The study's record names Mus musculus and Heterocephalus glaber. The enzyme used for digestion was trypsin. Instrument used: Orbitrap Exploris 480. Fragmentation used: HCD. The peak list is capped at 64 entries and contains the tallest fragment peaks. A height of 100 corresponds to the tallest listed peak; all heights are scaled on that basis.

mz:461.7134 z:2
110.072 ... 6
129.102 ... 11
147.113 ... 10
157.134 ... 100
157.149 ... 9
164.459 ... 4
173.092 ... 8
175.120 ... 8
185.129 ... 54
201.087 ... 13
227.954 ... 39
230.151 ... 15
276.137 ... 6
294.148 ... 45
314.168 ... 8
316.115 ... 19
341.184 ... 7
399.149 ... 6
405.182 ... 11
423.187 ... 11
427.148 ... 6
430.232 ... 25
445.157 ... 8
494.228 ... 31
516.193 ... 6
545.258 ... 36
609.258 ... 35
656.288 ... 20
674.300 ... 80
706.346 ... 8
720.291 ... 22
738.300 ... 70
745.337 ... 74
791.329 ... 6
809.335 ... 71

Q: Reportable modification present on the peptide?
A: Yes - oxidation on M7.

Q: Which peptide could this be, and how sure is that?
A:
  LAEDAEM(+15.99)K (0.99)

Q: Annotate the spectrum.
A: 129.10 y1-H2O+ | 147.11 y1+ | 157.13 a2+ | 173.09 int AE-CO | 185.13 b2+ | 201.09 int AE | 230.15 y2-CH4SO+ | 276.14 y2-H2O+ | 294.15 y2+ | 314.17 b3+ | 316.12 int AED | 405.18 y3-H2O+ | 423.19 y3+ | 430.23 y4-CH4SO+ | 445.16 int EDAE | 494.23 y4+ | 545.26 y5-CH4SO+ | 609.26 y5+ | 674.30 y6-CH4SO+ | 720.29 y6-H2O+ | 738.30 y6+ | 745.34 y7-CH4SO+ | 791.33 y7-H2O+ | 809.34 y7+

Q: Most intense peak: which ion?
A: The ion at m/z 157.134 is a2+, corresponding to the first 2 residues (LA), charge 1+, minus CO.

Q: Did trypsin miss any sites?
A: There are none.

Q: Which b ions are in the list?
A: b2 and b3.

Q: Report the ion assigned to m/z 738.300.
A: The ion observed at m/z 738.300 is y6+. It represents the last 6 residues (EDAEMK), charge 1+.